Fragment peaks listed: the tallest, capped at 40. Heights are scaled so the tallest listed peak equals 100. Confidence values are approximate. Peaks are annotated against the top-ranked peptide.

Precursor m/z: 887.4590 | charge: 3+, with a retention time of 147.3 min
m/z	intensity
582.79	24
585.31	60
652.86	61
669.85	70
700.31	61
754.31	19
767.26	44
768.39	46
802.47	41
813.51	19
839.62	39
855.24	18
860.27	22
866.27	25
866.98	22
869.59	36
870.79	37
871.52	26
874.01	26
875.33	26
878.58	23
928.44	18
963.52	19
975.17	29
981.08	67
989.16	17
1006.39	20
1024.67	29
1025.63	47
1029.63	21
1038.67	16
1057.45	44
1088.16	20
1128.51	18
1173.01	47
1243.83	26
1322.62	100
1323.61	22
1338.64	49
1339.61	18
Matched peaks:
585.31,y(5)
700.31,y(6)
813.51,y(7)
928.44,y(8)
1057.45,y(9)
1128.51,y(10)
1338.64,y(12)
669.85,y(12)(2+)
1173.01,y(22)(2+)
963.52,b(7)
582.79,b(9)(2+)
1322.62,b(11)
802.47,b(14)(2+)
866.98,b(15)(2+)
981.08,b(17)(2+)
1038.67,b(18)(2+)
1243.83,b(22)(2+)
652.86,b(11)-18(2+)
1029.63,b(18)-18(2+)
767.26,b(13)(2+) or b(5)
1323.61,b(11)+i
1339.61,y(12)+i
Peptide call: (+229.16)-SLYSSPVNSSAPLAEDIDPELAR
Posterior probability: 90%
Close rivals: none found
PTMs: a TMT 6/10/11-plex tag on the N-terminus | Calculated mass: 2659.3544 Da | Precursor mass error: +0.3 ppm | Source protein: Hepatocyte growth factor-regulated tyrosine kinase substrate (HGS, O14964) | Measured neutral mass: 2659.355 Da | Specificity: one end was not made by the enzyme | Residues the ladder does not order: L2-V7, N8-S9, S10-A11, P12-L13, P19-A22

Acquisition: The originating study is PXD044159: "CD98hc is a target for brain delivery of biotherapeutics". Material from Homo sapiens was analysed. Digestion protease: trypsin. The spectra come from Orbitrap Fusion, and fragmentation was by CID. Expect fragment mass errors of up to 0.5 m/z.